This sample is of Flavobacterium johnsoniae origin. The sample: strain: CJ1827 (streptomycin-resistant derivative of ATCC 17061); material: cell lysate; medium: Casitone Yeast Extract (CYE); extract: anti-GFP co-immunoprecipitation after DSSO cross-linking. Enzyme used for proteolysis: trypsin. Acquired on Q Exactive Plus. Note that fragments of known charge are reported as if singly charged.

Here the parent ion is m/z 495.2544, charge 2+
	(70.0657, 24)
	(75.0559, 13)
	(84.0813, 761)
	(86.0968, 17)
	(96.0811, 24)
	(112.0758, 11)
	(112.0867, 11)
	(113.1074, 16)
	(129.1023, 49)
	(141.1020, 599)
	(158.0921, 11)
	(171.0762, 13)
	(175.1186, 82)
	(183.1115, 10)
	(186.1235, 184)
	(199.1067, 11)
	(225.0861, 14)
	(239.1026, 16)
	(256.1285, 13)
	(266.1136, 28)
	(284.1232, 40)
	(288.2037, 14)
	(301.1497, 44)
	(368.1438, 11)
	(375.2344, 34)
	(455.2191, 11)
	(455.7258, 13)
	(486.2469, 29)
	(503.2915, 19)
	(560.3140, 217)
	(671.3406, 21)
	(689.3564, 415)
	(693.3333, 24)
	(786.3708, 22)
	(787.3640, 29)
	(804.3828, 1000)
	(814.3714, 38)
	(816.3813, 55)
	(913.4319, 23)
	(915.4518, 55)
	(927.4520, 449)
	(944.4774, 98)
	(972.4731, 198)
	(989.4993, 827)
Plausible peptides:
1. [Carbamidomethyl]-KDEGQSIR | tentative, 60%
2. K[Carbamidomethyl]DEGQSIR | speculative, 25%
Protein: Do/DeqQ family serine protease (SAMN05444388_102658, A0A1M5JSQ4)
Protein's organism: Flavobacterium johnsoniae
What each peak is for the leading candidate:
  84.08 imm K-NH3
  86.10 imm L/I
  112.09 imm R-NH3
  158.09 y1-NH3
  175.12 y1
  186.12 b1
  284.12 b2-NH3
  288.20 y2
  301.15 b2
  375.23 y3
  486.25 parent-H2O²⁺
  503.29 y4
  560.31 y5
  671.34 y6-H2O
  689.36 y6
  786.37 y7-H2O
  787.36 y7-NH3
  804.38 y7
  989.50 parent